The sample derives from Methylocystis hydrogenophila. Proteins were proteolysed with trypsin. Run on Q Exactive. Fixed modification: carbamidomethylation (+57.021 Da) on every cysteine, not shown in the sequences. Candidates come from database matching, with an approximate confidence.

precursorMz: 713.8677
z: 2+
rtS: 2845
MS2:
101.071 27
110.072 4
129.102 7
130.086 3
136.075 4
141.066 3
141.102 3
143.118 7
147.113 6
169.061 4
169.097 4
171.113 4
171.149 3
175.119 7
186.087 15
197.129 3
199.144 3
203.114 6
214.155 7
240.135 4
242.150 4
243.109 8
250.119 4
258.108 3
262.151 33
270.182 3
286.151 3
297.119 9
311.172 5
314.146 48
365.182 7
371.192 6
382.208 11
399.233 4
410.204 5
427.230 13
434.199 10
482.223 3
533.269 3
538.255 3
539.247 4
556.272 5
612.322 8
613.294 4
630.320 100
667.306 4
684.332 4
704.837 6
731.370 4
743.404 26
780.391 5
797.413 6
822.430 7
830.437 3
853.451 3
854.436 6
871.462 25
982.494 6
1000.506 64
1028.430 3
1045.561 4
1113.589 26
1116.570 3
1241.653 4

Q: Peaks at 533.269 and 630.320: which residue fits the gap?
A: The gap comes to 97.051. The residue that fits is proline (P), residue mass 97.053.

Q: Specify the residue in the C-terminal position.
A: It is arginine (R).

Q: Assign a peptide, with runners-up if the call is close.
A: ANQIEQLPVGDSR (99%)

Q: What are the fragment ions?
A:
| m/z | ion |
|---|---|
| 175.119 | y1 |
| 262.151 | y2 |
| 434.199 | y4 |
| 533.269 | y5 |
| 630.320 | y6 |
| 743.404 | y7 |
| 871.462 | y8 |
| 1000.506 | y9 |
| 1113.589 | y10 |
| 1241.653 | y11 |
| 186.087 | b2 |
| 314.146 | b3 |
| 427.230 | b4 |
| 556.272 | b5 |
| 684.332 | b6 |
| 797.413 | b7 |
| 613.294 | y6-17 |
| 853.451 | y8-18 |
| 854.436 | y8-17 |
| 982.494 | y9-18 |
| 169.061 | b2-17 |
| 297.119 | b3-17 |
| 410.204 | b4-17 |
| 539.247 | b5-17 |
| 667.306 | b6-17 |
| 780.391 | b7-17 |
| 286.151 | a3 |
| 399.233 | a4 |
| 197.129 | PV internal |
| 214.155 | QI-28 internal |
| 242.150 | QI internal |
| 243.109 | NQ internal |
| 258.108 | EQ internal |
| 371.192 | QIE internal |
| 101.071 | imm(Q) |

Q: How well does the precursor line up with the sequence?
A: -0.3 ppm, based on a calculated m/z of 713.8679.